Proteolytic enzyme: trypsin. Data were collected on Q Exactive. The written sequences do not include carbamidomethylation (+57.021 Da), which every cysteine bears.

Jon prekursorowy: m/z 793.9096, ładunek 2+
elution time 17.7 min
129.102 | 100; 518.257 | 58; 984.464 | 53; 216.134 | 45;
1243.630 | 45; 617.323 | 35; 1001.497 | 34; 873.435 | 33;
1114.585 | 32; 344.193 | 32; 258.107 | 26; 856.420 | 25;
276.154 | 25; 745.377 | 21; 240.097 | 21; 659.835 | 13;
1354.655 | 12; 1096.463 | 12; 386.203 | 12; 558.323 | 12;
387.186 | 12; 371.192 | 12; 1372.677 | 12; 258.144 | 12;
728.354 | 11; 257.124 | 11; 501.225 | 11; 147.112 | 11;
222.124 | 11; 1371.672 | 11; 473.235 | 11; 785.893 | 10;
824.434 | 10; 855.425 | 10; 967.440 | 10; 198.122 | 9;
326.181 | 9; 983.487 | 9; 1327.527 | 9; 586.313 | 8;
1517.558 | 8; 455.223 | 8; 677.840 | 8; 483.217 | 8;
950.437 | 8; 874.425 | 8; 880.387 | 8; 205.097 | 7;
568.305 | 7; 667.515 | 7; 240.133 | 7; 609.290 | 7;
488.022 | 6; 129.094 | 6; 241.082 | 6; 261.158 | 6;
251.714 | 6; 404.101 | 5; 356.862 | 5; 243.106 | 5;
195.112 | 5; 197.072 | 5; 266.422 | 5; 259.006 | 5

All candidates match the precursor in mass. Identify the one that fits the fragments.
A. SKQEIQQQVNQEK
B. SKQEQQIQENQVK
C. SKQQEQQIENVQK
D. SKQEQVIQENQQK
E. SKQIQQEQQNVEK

A: SKQEIQQQVNQEK. Count of matched b and y ions: 14 for A, 9 for B, 6 for C, 7 for D and 9 for E.

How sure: 99%
Matched peaks: {"y1-H2O": 129.102, "y1": 147.112, "b2-H2O": 198.122, "b2": 216.134, "QE-H2O internal": 240.097, "NQ internal": 243.106, "QQ internal": 257.124, "QE internal": 258.107, "y2-H2O": 258.144, "y2": 276.154, "b3-H2O": 326.181, "b3": 344.193, "QEI internal": 371.192, "y3-H2O": 386.203, "y3-NH3": 387.186, "b4-H2O": 455.223, "b4": 473.235, "y4-NH3": 501.225, "y4": 518.257, "a5": 558.323, "b5-H2O": 568.305, "b5": 586.313, "y5": 617.323, "y11-NH3++": 677.840, "y6-NH3": 728.354, "y6": 745.377, "b7-H2O": 824.434, "y7-H2O": 855.425, "y7-NH3": 856.420, "y7": 873.435, "y8-H2O": 983.487, "y8-NH3": 984.464, "y8": 1001.497, "y9": 1114.585, "y10": 1243.630, "y11-NH3": 1354.655, "y11": 1371.672, "y11 M+1": 1372.677}